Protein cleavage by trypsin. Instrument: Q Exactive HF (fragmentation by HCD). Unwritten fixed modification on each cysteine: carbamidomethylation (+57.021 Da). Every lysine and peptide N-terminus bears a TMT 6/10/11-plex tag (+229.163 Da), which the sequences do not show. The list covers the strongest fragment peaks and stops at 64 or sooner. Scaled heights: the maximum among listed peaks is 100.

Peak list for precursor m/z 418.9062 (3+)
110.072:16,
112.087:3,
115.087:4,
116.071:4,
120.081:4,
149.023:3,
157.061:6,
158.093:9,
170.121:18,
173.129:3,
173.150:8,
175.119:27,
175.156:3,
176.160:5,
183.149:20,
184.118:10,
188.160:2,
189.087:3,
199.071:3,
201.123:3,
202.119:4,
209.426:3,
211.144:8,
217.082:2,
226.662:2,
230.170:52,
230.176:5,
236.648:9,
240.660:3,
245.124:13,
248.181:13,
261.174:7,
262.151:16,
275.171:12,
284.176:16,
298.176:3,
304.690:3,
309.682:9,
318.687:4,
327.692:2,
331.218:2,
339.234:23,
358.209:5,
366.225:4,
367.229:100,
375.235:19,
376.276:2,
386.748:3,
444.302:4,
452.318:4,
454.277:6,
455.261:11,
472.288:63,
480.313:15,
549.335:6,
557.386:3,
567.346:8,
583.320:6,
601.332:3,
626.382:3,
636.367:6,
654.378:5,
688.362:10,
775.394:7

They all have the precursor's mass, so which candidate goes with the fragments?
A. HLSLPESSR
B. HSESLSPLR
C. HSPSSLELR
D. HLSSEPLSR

Answer: D
Count the b and y ions that match: 10 for A, 5 for B, 3 for C and 16 for D.

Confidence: almost certain
Assignments: 110.07 immonium H; 112.09 immonium R-NH3; 158.09 y1-NH3; 173.13 int. LS-CO; 175.12 y1; 183.15 int. PL-CO; 184.12 b1²⁺; 189.09 int. SE-CO; 199.07 int. SE-H2O; 201.12 int. LS; 211.14 int. PL; 217.08 int. SE; 230.17 cleaved tag; 236.65 y4²⁺; 240.66 b2²⁺; 245.12 y2-NH3; 262.15 y2; 275.17 b3-H2O²⁺; 284.18 b3²⁺; 298.18 int. PLS; 318.69 b4-H2O²⁺; 327.69 b4²⁺; 339.23 a1; 358.21 y3-NH3; 367.23 b1; 375.24 y3; 452.32 a2; 454.28 y4-H2O; 455.26 y4-NH3; 472.29 y4; 480.31 b2; 549.34 b3-H2O; 567.35 b3; 583.32 y5-H2O; 601.33 y5; 626.38 a4; 636.37 b4-H2O; 654.38 b4; 688.36 y6; 775.39 y7